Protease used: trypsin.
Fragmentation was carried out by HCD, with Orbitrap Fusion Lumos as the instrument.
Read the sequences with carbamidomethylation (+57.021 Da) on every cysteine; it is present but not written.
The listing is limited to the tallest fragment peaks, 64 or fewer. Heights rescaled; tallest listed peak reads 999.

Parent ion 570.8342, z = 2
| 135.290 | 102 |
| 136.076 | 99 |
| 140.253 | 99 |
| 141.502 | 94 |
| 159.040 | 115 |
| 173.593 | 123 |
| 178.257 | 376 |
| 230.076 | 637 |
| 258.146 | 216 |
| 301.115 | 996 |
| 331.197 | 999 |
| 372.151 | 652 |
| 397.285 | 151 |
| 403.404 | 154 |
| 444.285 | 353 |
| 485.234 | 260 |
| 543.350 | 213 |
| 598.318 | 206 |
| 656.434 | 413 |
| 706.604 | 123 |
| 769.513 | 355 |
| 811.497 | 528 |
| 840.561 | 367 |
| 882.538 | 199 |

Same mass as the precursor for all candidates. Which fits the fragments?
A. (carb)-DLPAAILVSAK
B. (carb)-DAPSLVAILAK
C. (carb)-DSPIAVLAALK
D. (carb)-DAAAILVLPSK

D, that is, (carb)-DAAAILVLPSK.

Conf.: 90%
Ions assigned: 331.197 is y3, 444.285 is y4, 543.350 is y5, 656.434 is y6, 769.513 is y7, 840.561 is y8, 159.040 is b1, 230.076 is b2, 301.115 is b3, 372.151 is b4, 485.234 is b5, 598.318 is b6